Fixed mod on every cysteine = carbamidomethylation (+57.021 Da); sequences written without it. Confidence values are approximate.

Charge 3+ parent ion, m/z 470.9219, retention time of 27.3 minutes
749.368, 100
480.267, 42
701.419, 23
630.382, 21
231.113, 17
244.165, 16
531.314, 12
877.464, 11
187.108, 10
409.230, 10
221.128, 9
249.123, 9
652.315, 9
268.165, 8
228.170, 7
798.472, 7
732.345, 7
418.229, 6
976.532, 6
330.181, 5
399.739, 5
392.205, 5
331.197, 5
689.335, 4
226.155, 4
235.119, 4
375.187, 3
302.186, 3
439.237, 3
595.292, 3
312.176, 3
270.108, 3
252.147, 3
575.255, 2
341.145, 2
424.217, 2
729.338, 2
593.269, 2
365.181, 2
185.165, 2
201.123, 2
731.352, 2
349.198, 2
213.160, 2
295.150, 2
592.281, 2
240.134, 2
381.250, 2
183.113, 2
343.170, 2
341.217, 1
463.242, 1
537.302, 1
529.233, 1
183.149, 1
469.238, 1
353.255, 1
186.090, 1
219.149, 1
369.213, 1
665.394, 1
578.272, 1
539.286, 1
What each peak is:
m/z 312.176: y2
m/z 409.230: y3
m/z 480.267: y4
m/z 595.292: y5
m/z 652.315: y6
m/z 749.368: y7
m/z 375.187: y7++
m/z 877.464: y8
m/z 439.237: y8++
m/z 976.532: y9
m/z 187.108: b2
m/z 295.150: y2-NH3
m/z 392.205: y3-NH3
m/z 463.242: y4-NH3
m/z 578.272: y5-NH3
m/z 731.352: y7-H2O
m/z 732.345: y7-NH3
m/z 183.113: internal TV-H2O
m/z 201.123: internal TV
m/z 221.128: internal FT-CO
m/z 226.155: internal KP
m/z 228.170: internal VK
m/z 231.113: internal FT-H2O
m/z 235.119: internal PH
m/z 249.123: internal FT
m/z 270.108: internal PGD
m/z 341.145: internal PGDA
m/z 575.255: internal PGDAPH
Candidates, best first:
1. SVFTVKPGDAPHR - near certain
Modified residues: none
Elemental formula: C63H99N19O18
Calculated mass: 1409.7415 Da
Precursor error: +1.6 ppm
Intensity explained: 65%
Observed mass: 1409.744 Da
Residues whose order the peaks leave open: S1-V2, F3-T4, H12-R13

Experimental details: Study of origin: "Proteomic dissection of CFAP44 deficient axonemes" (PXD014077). The sample was obtained from Leishmania mexicana MHOM/GT/2001/U1103. Conditions of this sample: strain: MHOM/GT/2001/U1103 Cas9 T7; material: flagellar skeletons (axonemes) of promastigotes; genotype: parental (Cas9 T7); extract: detergent- and salt-insoluble flagellar skeleton fraction. The protease used was trypsin. The instrument in this experiment was Q Exactive; ions were fragmented by HCD.